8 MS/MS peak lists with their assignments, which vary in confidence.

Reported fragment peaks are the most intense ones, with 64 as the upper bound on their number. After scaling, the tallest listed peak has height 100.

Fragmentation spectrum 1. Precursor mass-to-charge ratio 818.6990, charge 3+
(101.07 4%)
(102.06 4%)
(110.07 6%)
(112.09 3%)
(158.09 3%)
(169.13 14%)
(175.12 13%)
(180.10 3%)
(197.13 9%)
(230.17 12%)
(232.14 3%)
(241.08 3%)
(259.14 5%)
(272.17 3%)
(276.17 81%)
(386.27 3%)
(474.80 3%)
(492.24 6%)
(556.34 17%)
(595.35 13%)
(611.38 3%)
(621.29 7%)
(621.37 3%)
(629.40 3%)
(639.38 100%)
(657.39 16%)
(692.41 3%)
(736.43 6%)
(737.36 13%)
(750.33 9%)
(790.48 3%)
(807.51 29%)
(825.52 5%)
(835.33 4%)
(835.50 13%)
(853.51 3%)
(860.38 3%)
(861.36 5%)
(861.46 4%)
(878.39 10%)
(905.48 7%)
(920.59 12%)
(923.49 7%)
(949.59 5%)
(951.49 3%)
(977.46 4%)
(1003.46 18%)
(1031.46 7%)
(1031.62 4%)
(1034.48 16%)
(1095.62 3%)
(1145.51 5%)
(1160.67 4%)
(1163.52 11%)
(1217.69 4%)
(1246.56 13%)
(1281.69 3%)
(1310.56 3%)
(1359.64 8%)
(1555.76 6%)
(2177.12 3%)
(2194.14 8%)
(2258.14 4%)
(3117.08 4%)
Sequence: [+229.1629]-RTS[+79.9663]T[+79.9663]PVIM[+15.9949]EGVQEETDTR
Match confidence: 65%
Other possibilities: [+229.1629]-RT[+79.9663]ST[+79.9663]PVIM[+15.9949]EGVQEETDTR 35%
The peaks do not settle the modification site.
Fragment assignments under the best match:
276.17  y2
1003.46  a6
556.34  b3-H3PO4
1034.48  y9
737.36  b4-H3PO4
1246.56  y11-CH4SO
175.12  y1
230.17  tag ion
1163.52  y10
878.39  y7
750.33  y6
1359.64  y12-CH4SO
1031.46  b6
621.29  y5
492.24  y4
1555.76  y14-CH4SO
861.36  y7-NH3
1145.51  y10-H2O
259.14  y2-NH3
977.46  y8
835.33  b4
101.07  Imm-Q
102.06  Imm-E
386.27  b1
860.38  y7-H2O
158.09  y1-NH3
112.09  Imm-R-NH3
1310.56  y11

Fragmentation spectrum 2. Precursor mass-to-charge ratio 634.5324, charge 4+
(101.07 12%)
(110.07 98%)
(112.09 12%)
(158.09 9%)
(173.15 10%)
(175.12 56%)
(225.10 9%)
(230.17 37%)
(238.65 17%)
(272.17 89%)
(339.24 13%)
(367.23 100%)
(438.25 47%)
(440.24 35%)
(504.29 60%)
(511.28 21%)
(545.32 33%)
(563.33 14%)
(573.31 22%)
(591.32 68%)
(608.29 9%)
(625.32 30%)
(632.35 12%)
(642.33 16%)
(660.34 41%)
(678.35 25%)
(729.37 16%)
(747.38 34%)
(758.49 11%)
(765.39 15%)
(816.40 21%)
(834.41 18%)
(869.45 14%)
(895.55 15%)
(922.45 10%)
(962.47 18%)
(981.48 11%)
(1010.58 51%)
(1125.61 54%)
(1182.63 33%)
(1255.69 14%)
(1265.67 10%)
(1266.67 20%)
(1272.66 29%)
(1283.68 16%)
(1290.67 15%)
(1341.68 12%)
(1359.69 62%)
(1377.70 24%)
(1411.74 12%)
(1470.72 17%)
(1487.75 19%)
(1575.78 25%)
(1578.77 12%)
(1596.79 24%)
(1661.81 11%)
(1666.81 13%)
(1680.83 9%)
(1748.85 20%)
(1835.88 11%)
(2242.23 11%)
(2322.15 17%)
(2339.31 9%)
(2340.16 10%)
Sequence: [+229.1629]-HHSSSS[+79.9663]QSGSSIQRHSPS[+79.9663]PR
Match confidence: 45%
Other possibilities: [+229.1629]-HHSSSSQSGSSIQRHS[+79.9663]PS[+79.9663]PR 20%; [+229.1629]-HHSSSSQS[+79.9663]GSSIQRHSPS[+79.9663]PR 20%
The peaks do not settle the modification site.
Fragment assignments under the best match:
367.23  b1
110.07  Imm-H
272.17  y2
591.32  b3
504.29  b2
175.12  y1
438.25  y4-H3PO4
660.34  b4-H2O
230.17  tag ion
747.38  b5-H2O
678.35  b4
1377.70  y13-H3PO4
573.31  b3-H2O
834.41  b6-H3PO4
962.47  b7-H3PO4
1290.67  y12-H3PO4
765.39  b5
563.33  a3
339.24  a1
112.09  Imm-R-NH3
101.07  Imm-Q
225.10  HS internal
158.09  y1-NH3

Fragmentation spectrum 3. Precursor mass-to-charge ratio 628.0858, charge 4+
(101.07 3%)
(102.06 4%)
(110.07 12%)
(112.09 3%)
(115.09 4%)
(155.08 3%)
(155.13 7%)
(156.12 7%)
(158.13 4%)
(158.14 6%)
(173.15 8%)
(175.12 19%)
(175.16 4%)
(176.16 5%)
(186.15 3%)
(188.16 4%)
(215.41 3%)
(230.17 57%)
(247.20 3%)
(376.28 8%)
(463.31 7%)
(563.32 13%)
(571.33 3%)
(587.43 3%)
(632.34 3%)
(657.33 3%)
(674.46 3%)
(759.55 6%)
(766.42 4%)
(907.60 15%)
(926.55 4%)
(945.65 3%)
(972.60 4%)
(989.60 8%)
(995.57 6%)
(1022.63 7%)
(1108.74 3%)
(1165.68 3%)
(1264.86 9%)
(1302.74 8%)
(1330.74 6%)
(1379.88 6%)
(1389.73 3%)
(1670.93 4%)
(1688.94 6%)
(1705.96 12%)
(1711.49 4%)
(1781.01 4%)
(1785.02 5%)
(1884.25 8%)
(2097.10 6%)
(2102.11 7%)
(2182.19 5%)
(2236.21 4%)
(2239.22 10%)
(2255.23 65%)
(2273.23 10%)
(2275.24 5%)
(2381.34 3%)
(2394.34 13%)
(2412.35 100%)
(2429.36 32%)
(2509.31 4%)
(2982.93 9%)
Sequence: [+229.1629]-K[+229.1629]SLSDS[+79.9663]ESDDSK[+229.1629]SK[+229.1629]
Match confidence: 45%
Other possibilities: [+229.1629]-K[+229.1629]SLSDSES[+79.9663]DDSK[+229.1629]SK[+229.1629] 40%; something else 15%
The peaks do not settle the modification site.
Fragment assignments under the best match:
230.17  tag ion
907.60  y4
989.60  b5
376.28  y1
463.31  y2
1022.63  y5
759.55  a3
2509.31  p
102.06  Imm-E
674.46  b2
1389.73  b9-H3PO4
587.43  b1

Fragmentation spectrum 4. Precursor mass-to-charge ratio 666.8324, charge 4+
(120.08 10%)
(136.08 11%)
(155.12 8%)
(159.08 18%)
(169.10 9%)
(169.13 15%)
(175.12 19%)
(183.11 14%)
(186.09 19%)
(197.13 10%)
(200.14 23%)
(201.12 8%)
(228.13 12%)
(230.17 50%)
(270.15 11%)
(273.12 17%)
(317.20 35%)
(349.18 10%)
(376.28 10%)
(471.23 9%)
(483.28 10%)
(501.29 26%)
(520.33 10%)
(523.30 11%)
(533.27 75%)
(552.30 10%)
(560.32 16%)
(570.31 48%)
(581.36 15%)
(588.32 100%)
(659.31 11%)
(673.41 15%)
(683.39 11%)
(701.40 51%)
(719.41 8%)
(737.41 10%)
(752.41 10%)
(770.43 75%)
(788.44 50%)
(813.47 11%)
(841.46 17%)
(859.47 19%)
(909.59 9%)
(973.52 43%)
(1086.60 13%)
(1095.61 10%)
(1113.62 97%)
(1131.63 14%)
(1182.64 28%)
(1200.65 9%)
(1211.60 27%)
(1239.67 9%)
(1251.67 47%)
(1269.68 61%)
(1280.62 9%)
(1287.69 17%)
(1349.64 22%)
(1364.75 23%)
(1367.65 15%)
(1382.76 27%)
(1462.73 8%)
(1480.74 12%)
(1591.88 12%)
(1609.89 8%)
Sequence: [+229.1629]-SPSSLSANIISS[+79.9663]PK[+229.1629]GS[+79.9663]PSSSR
Match confidence: 65%
Other possibilities: [+229.1629]-SPSSLSANIIS[+79.9663]SPK[+229.1629]GS[+79.9663]PSSSR 30%
The peaks do not settle the modification site.
Fragment assignments under the best match:
588.32  b4
1113.62  y9-H3PO4
533.27  y5
770.43  b6-H2O
701.40  b5
788.44  b6
230.17  tag ion
570.31  b4-H2O
973.52  b8
317.20  b1
1211.60  y9
501.29  b3
200.14  NI-CO internal
186.09  AN internal
175.12  y1
859.47  b7
159.08  SA internal
273.12  SAN internal
841.46  b7-H2O
560.32  a4
673.41  a5
1367.65  y11-H3PO4
183.11  SL-H2O internal
1086.60  b9
1480.74  y12-H3PO4
228.13  NI internal
659.31  y7-H3PO4
683.39  b5-H2O
483.28  b3-H2O
349.18  y3
1280.62  y10-H3PO4
201.12  SL internal

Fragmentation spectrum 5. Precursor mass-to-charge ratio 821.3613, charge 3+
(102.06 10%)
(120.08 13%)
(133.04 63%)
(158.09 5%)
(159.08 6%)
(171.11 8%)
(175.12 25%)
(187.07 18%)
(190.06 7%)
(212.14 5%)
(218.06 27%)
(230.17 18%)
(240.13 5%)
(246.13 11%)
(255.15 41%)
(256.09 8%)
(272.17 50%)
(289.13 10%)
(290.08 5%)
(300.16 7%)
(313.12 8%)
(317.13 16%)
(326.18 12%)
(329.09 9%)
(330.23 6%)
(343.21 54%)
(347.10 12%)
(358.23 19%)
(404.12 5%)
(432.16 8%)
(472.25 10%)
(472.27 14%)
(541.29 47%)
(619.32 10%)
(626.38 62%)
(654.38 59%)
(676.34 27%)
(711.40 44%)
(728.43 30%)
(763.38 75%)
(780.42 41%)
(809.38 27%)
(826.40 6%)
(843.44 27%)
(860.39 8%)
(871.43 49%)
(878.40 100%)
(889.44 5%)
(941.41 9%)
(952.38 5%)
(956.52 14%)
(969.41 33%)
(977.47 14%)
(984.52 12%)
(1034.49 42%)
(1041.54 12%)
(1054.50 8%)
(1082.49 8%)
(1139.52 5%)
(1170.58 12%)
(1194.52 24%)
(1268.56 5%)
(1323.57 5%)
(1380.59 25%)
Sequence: [+229.1629]-QNS[+79.9663]LGC[+57.0215]IGEC[+57.0215]GVDSGFEAPR
Match confidence: 99%
Modified residues: a TMT 6/10/11-plex tag on the N-terminus, phosphorylation on S3, carbamidomethylation on C6 and carbamidomethylation on C10
Formula: C95[13C]4H158N28[15N]O38PS2
Fragment assignments:
878.40  y8
763.38  y7
133.04  Imm-C(cam)
654.38  b4-H3PO4
343.21  y3
272.17  y2
871.43  b6-H3PO4
541.29  b3-H3PO4
711.40  b5-H3PO4
1034.49  y10
255.15  y2-NH3
969.41  b6
218.06  GC[+57.0215] internal
809.38  b5
676.34  y6
175.12  y1
1380.59  y13
1194.52  y11
358.23  b1
230.17  tag ion
187.07  GE internal
317.13  C[+57.0215]GV internal
472.27  b2
977.47  y9
120.08  Imm-F
984.52  b7-H3PO4
1170.58  b9-H3PO4
347.10  GEC[+57.0215] internal
326.18  y3-NH3
1041.54  b8-H3PO4
472.25  y4
619.32  y5
102.06  Imm-E
941.41  a6
329.09  GEC[+57.0215]-H2O internal
860.39  y8-H2O
1082.49  b7
171.11  LG internal
432.16  C[+57.0215]GVD internal
1054.50  a7
300.16  IGE internal
190.06  GC[+57.0215]-CO internal
159.08  GE-CO internal
330.23  a1
1323.57  y12
290.08  EC[+57.0215] internal
1268.56  b9
404.12  GEC[+57.0215]G internal
952.38  b6-NH3
158.09  y1-NH3
1139.52  b8

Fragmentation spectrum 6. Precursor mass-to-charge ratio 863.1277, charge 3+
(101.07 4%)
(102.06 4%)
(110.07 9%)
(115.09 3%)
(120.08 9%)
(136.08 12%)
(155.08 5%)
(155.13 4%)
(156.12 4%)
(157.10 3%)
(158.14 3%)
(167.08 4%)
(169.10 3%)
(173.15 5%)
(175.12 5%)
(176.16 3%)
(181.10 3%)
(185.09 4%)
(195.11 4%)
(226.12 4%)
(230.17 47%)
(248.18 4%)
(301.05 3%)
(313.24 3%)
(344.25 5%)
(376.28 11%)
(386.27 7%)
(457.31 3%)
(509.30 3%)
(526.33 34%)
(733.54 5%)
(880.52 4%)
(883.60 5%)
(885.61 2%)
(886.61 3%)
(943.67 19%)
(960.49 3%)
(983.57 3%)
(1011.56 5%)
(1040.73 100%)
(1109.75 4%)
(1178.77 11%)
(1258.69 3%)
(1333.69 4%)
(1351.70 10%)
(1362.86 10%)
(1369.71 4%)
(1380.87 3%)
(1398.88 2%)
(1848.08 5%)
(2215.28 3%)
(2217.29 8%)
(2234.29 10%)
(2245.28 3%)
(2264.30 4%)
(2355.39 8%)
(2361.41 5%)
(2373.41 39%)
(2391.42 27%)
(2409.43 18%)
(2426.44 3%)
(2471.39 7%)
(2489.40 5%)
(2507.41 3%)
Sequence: [+229.1629]-RAS[+79.9663]PGLSMPSSS[+79.9663]PPIK[+229.1629]K[+229.1629]
Match confidence: 80%
Other possibilities: [+229.1629]-RAS[+79.9663]PGLSMPSS[+79.9663]SPPIK[+229.1629]K[+229.1629] 5%; [+229.1629]-RAS[+79.9663]PGLSMPS[+79.9663]SSPPIK[+229.1629]K[+229.1629] 5%
The peaks do not settle the modification site.
Fragment assignments under the best match:
1040.73  y5
230.17  tag ion
526.33  b3-H3PO4
943.67  y4
376.28  y1
386.27  b1
733.54  y2
1011.56  b8-H3PO4
880.52  b7-H3PO4
1109.75  y6-H3PO4
1380.87  y9-H3PO4
960.49  b7-H2O
457.31  b2

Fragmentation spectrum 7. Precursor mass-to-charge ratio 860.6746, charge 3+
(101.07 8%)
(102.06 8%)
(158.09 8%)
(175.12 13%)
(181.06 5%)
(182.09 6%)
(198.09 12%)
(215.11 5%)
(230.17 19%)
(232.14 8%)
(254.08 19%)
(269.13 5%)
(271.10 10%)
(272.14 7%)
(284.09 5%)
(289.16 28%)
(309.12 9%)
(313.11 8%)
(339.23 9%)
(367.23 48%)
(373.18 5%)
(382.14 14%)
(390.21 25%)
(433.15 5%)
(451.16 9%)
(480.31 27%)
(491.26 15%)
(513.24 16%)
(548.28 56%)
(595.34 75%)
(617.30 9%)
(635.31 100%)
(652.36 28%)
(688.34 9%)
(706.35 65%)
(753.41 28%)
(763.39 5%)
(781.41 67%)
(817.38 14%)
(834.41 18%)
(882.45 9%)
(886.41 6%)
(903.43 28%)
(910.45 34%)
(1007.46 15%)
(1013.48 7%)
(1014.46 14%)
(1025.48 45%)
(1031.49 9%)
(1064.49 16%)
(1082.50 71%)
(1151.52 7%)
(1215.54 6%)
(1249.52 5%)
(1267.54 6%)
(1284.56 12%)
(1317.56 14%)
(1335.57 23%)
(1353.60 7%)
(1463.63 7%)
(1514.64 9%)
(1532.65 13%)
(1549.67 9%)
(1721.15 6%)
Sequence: [+229.1629]-HLDGEEDGSS[+79.9663]DQS[+79.9663]QASGTTGGR
Match confidence: 75%
Other possibilities: [+229.1629]-HLDGEEDGS[+79.9663]SDQS[+79.9663]QASGTTGGR 20%
The peaks do not settle the modification site.
Fragment assignments under the best match:
635.31  y7
595.34  b3
1082.50  b8
781.41  b5
706.35  y8
548.28  y6
367.23  b1
1025.48  b7
910.45  b6
753.41  a5
289.16  y3
903.43  y10-H3PO4
652.36  b4
480.31  b2
390.21  y4
230.17  tag ion
834.41  y9
513.24  b7^2+
1064.49  b8-H2O
1007.46  b7-H2O
491.26  y5
817.38  y9-NH3
175.12  y1
339.23  a1
1031.49  y11-H3PO4
688.34  y8-H2O
617.30  y7-H2O
882.45  a6
158.09  y1-NH3
102.06  Imm-E
232.14  y2
101.07  Imm-Q
272.14  y3-NH3
1151.52  b9-H2O
373.18  y4-NH3
215.11  y2-NH3
763.39  b5-H2O

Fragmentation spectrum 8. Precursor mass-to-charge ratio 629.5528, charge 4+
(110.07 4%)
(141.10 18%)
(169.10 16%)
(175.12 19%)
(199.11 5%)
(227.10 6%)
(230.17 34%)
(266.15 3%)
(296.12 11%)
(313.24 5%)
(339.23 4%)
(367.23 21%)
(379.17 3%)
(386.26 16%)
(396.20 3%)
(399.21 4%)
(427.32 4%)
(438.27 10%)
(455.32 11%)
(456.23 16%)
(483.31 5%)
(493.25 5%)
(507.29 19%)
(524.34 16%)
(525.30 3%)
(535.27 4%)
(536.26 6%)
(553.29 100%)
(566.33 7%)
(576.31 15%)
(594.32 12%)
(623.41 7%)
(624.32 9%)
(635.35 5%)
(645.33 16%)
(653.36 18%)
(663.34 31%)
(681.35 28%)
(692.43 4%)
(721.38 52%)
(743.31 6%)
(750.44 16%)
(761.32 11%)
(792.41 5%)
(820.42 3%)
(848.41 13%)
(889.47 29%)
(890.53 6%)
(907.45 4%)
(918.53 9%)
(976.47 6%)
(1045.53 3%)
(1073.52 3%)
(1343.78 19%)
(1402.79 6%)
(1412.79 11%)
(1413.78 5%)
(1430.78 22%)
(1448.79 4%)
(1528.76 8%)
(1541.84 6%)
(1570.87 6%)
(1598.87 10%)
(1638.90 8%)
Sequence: [+229.1629]-HASSS[+79.9663]PES[+79.9663]PK[+229.1629]PAPAPGSHR
Match confidence: 80%
Other possibilities: [+229.1629]-HASS[+79.9663]SPES[+79.9663]PK[+229.1629]PAPAPGSHR 15%
The peaks do not settle the modification site.
Fragment assignments under the best match:
553.29  y5
721.38  y7
230.17  tag ion
889.47  y9
681.35  b5-H3PO4
367.23  b1
507.29  b3-H2O
1343.78  y11
175.12  y1
141.10  PA-CO internal
169.10  PA internal
456.23  y4
848.41  PES[+79.9663]PK[+229.1629] internal
594.32  b4-H2O
455.32  PK[+229.1629] internal
761.32  b5-H2O
1412.79  y12-H3PO4
438.27  b2
624.32  y6
1638.90  y14-H3PO4
1528.76  b10-H3PO4
623.41  PK[+229.1629]PA internal
536.26  y5-NH3
1541.84  y13-H3PO4
227.10  PE internal
792.41  y8
199.11  PE-CO internal
110.07  Imm-H
339.23  a1
427.32  PK[+229.1629]-CO internal
907.45  b7-H3PO4
399.21  y3
535.27  y5-H2O
820.42  y13^2+
525.30  b3
266.15  PAP internal
379.17  PGSH internal

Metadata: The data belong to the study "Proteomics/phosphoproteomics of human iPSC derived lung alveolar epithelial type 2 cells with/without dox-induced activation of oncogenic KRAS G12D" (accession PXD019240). The origin of the sample is Homo sapiens. Digestion of the proteins employed trypsin. Analysis was carried out on Q Exactive HF-X. Fragments with a clear isotope pattern were recalculated as singly charged ions.